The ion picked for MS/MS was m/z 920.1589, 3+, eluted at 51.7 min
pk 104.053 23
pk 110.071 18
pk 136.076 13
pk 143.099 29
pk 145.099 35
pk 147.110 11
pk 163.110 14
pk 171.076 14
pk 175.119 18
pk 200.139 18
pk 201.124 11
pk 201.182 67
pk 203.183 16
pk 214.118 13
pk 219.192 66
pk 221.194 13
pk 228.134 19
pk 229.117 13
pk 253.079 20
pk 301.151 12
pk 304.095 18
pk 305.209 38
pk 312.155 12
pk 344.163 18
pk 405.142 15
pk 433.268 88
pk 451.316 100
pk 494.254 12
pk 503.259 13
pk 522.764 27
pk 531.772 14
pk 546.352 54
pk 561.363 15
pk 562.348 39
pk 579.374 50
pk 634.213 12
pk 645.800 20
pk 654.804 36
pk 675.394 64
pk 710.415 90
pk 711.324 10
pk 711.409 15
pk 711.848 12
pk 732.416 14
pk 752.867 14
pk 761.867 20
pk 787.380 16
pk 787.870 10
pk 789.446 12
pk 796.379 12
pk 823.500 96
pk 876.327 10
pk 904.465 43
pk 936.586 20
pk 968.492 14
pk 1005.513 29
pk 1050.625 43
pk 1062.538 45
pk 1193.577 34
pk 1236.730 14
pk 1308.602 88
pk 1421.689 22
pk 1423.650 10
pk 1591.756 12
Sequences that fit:
* [+304.2054]-QIEGGDTGMDLTSVNILMQK[+304.2054] (prob. 0.99)
Elemental formula: C103[13C]14H200N30[15N]2O39S2
Theoretical neutral mass: 2757.4502 Da
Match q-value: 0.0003
Protein: Spectrin beta chain (C7M84_024728, A0A423U089)
Residues: 1401-1420
Taxon: Penaeus vannamei
Order not shown by the fragments: S13-V14
Peak identities:
104.053: immonium M
200.139: int. NI-CO
201.124: int. DL-CO
214.118: int. VN
228.134: int. NI
229.117: int. DL
301.151: int. SVN
304.095: int. GMD
305.209: intact tag
405.142: int. DTGM
433.268: b1
451.316: y1
546.352: b2
561.363: y2-H2O
562.348: y2-NH3
579.374: y2
675.394: b3
710.415: y3
732.416: b4
789.446: b5
823.500: y4
904.465: b6
936.586: y5
1005.513: b7
1050.625: y6
1062.538: b8
1193.577: b9
1236.730: y8
1308.602: b10
1421.689: b11
1591.756: b13-H2O

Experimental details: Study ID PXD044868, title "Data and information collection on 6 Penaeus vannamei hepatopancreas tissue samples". In terms of species, the sample is from Penaeus vannamei. Experimental condition: material: hepatopancreas; treatment: white spot syndrome virus infection; time: 12 h post infection. The digest was prepared with trypsin. Instrument: Q Exactive HF.